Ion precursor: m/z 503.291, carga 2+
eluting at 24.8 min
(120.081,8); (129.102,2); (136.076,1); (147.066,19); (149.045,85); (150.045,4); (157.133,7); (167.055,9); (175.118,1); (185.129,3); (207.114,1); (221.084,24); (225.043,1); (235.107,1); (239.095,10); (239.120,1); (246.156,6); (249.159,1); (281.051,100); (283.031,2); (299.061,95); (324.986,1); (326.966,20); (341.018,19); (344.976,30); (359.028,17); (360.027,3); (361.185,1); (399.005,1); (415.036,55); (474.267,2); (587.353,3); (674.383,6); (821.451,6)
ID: ALFSLLDAR
Probability: 90%
PTMs: none | Molecular formula: C46H76N12O13 | Intensity explained: 8% | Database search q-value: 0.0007
Peaks accounted for: 175.118 [y1], 246.156 [y2], 361.185 [y3], 474.267 [y4], 587.353 [y5], 674.383 [y6], 821.451 [y7], 185.129 [b2], 157.133 [a2], 120.081 [imm F]

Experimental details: Proteolytic enzyme: trypsin. MS2 spectra: HCD, acquired on Q Exactive HF.